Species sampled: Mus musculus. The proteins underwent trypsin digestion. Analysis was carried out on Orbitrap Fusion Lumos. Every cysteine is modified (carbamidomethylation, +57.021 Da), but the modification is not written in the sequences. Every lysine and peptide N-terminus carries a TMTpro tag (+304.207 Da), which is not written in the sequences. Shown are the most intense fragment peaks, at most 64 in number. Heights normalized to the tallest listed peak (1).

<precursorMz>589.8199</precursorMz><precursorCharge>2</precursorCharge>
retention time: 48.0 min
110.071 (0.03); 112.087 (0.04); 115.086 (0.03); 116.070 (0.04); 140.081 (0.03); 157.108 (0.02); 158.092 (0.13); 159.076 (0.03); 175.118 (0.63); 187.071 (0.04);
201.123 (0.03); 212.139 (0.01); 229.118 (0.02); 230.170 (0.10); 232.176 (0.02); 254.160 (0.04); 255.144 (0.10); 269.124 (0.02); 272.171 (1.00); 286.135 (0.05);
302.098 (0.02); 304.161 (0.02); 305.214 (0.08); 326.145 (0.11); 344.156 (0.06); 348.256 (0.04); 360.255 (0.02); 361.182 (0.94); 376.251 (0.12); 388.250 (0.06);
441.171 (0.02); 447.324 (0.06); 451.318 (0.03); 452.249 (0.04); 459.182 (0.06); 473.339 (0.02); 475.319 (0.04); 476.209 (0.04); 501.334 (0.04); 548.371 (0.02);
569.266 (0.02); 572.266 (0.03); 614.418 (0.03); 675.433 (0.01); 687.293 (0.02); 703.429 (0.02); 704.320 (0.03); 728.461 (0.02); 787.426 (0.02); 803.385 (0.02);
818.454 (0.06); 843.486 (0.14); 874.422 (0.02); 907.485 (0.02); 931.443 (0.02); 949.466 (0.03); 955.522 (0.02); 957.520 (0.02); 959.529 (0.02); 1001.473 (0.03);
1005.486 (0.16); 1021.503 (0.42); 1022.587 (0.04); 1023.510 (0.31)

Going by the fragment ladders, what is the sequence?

The precursor has m/z 589.8199 and charge 2+, which gives a neutral mass of 1177.625 Da.

y ions in order from the C-terminus, measured from water plus a proton (19.018):
y1 175.118: +156.100 = R
y2 304.161: +129.043 = E
y3 361.182: +57.021 = G
y4 476.209: +115.027 = D
y6 704.320: +228.111 = tentatively D + L/I, or E + V, or M + P, order unknown
y7 803.385: +99.065 = V
Gap between the last y ion and the whole peptide (MH+): 375.25 = A with the terminal +304.21

b-ion ladder, read starting at the N-terminus, from a single proton (1.007):
b1 376.251: +375.244 = A with the terminal +304.21
b2 475.319: +99.068 = V
b4 703.429: +228.110 = tentatively D + L/I, or E + V, or M + P, order unknown
b5 818.454: +115.025 = D
What is left from the last b ion to MH+ less water: 342.17 = tentatively R + W, order unknown

Combined: AV[228.110]DGER. These steps give only the mass of each gap.

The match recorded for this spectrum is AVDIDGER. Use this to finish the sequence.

- DI: calculated 228.111, observed 228.110
Whole peptide: calculated 1177.626 Da, measured 1177.625.

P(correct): 0.99
Annotated peaks: 112.087 Imm-R-NH3 | 157.108 y1-H2O | 158.092 y1-NH3 | 175.118 y1 | 302.098 int. DGE | 304.161 y2 | 305.214 intact tag | 344.156 y3-NH3 | 348.256 a1 | 361.182 y3 | 376.251 b1 | 447.324 a2 | 459.182 y4-NH3 | 475.319 b2 | 476.209 y4 | 572.266 y5-NH3 | 675.433 a4 | 687.293 y6-NH3 | 703.429 b4 | 704.320 y6 | 803.385 y7 | 818.454 b5